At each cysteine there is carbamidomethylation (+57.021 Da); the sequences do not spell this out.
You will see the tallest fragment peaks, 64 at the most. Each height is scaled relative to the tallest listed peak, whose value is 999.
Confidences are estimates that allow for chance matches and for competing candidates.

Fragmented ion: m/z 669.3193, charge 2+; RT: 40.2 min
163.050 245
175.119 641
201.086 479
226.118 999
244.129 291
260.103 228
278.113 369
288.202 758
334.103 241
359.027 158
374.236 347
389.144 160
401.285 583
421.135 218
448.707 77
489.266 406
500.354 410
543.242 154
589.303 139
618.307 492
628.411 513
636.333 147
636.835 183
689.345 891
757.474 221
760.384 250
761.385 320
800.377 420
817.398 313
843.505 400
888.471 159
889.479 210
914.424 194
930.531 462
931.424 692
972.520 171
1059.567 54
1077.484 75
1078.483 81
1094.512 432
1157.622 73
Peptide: GSVYNQAEDNIK
Confidence in the match: 0.99
Modifications: none
Molecular formula: C56H88N16O22
Monoisotopic mass: 1336.6259 Da
Precursor mass error: -1.4 ppm
Backbone bonds with an ion: 6 of 11
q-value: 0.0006
Stretches of unproven order: G1-V3, Y4-N5, N10-K12
Peak annotations:
m/z 226.118: b3-H2O
m/z 689.345: y6
m/z 618.307: y5
m/z 1094.512: y9
m/z 800.377: y7-NH3
m/z 489.266: y4
m/z 374.236: y3
m/z 817.398: y7
m/z 244.129: b3
m/z 914.424: y8-NH3
m/z 1078.483: y9-NH3 13C
m/z 1077.484: y9-NH3

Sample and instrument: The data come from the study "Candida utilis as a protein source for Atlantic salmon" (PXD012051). Species: Salmo salar. Plasma diluted to 40 µg protein, in-solution trypsin digestion, ZipTip C18 cleanup; nanoLC on 50 cm Acclaim PepMap C18 coupled to Q Exactive, DDA top-10 HCD, label-free MS1 quantification with MaxQuant. Proteins were proteolysed with trypsin. What were the spectra measured on? Q Exactive.